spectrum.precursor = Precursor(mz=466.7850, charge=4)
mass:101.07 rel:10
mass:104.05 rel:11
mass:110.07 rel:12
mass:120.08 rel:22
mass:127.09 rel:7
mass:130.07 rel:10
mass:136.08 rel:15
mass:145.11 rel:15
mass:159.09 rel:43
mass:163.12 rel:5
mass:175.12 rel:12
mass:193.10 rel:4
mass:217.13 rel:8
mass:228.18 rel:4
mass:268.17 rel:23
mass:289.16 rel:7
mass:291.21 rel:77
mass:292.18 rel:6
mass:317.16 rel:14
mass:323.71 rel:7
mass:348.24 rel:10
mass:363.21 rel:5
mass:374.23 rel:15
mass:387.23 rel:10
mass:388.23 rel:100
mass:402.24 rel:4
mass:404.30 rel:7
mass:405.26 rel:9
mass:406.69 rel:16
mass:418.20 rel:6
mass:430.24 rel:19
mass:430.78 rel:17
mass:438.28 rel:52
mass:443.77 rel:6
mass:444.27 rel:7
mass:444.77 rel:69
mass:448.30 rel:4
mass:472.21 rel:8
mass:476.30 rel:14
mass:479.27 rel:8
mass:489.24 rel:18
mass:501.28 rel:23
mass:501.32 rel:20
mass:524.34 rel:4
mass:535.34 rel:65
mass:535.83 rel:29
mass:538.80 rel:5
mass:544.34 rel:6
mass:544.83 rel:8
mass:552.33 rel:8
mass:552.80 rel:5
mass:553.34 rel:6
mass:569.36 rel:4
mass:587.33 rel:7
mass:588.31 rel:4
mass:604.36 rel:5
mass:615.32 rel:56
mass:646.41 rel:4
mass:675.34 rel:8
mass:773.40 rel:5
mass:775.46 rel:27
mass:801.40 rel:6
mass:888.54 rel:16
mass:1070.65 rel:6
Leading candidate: (+144.10)-K(+144.10)TQEILSQLPFK(+144.10)
Estimated probability: 99%
Modified residues: an iTRAQ 4-plex tag on the N-terminus, an iTRAQ 4-plex tag on K1 and an iTRAQ 4-plex tag on K12
Formula: C78[13C]9H146N19[15N]3O22
Calculated mass: 1863.1195 Da
Share of listed intensity explained: 53%
Backbone bonds with an ion: 8 of 11
Organism: Mus musculus
Order not shown by the fragments: K1-Q3, Q8-L9
Matched peaks:
m/z 101.07: imm. Q
m/z 120.08: imm. F
m/z 145.11: intact tag
m/z 268.17: y3++
m/z 291.21: y1+
m/z 323.71: b3++
m/z 388.23: b4++
m/z 438.28: y2+
m/z 444.77: b5++
m/z 501.32: b6++
m/z 535.34: y3+
m/z 535.83: b7-H2O++
m/z 544.83: b7++
m/z 646.41: b3+
m/z 775.46: b4+
m/z 888.54: b5+
m/z 1070.65: b7-H2O+

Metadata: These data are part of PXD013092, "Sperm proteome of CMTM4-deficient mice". The material is from Mus musculus. Experimental condition: material: sperm; itraq mix: Cmtm4 knockout and wild type. Proteins were subjected to digestion with trypsin. Note that the instrument was Q Exactive.